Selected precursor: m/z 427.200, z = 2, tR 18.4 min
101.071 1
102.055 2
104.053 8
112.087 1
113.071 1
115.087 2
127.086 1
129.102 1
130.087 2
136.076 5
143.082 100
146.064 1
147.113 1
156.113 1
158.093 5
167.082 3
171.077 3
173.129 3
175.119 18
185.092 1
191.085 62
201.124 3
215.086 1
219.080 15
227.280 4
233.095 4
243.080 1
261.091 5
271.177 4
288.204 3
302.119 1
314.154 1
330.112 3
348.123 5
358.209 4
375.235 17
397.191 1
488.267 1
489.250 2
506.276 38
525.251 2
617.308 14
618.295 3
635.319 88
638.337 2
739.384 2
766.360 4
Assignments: imm. E at 102.055; imm. M at 104.053; imm. R-NH3 at 112.087; y(1)-NH3 at 158.093; int SL-CO at 173.129; y(1) at 175.119; a(2) at 191.085; int SL at 201.124; b(2) at 219.080; int ME-CO at 233.095; int ME-H2O at 243.080; int ME at 261.091; y(2)-NH3 at 271.177; y(2) at 288.204; b(3)-H2O at 330.112; b(3) at 348.123; y(3)-NH3 at 358.209; y(3) at 375.235; y(4)-H2O at 488.267; y(4)-NH3 at 489.250; y(4) at 506.276; y(5)-H2O at 617.308; y(5)-NH3 at 618.295; y(5) at 635.319; y(6) at 766.360
Best hit: SMEMSLR
P(correct): 99%
Modifications: none; Theoretical neutral mass: 852.3834 Da; Share of listed intensity explained: 69%; Backbone bonds with an ion: 6 of 6; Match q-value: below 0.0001; Observed mass: 852.385 Da; Order taken from the database: none

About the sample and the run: Proteins were subjected to digestion with trypsin. The technique used to fragment the peptides was HCD.